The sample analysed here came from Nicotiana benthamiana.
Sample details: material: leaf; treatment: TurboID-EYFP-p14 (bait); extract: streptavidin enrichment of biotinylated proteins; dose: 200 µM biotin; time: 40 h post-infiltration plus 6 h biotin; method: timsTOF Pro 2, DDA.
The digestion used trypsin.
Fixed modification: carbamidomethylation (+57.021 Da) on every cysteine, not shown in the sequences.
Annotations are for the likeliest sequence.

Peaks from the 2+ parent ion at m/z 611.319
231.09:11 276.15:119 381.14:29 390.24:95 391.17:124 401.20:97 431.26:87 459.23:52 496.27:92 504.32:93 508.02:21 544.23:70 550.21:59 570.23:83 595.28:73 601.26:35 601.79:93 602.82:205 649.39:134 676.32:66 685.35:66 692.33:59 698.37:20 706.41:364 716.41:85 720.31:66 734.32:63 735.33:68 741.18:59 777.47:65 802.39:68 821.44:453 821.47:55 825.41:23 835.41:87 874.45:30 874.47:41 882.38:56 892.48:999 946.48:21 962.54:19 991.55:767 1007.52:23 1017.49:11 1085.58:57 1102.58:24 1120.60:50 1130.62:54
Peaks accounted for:
m/z 276.15: y2
m/z 649.39: y5
m/z 706.41: y6
m/z 821.44: y7
m/z 892.48: y8
m/z 991.55: y9
m/z 496.27: y9^2+
m/z 1120.60: y10
m/z 401.20: b4
m/z 720.31: b7
m/z 946.48: b9
m/z 874.47: y8-H2O
m/z 1102.58: y10-H2O
m/z 602.82: prec-NH3^2+
m/z 431.26: int GFIL
Candidate: TEVADGFILEK - 99%
Modifications: none
Theoretical neutral mass: 1220.6289 Da
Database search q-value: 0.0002
Residues whose order the peaks leave open: E10-K11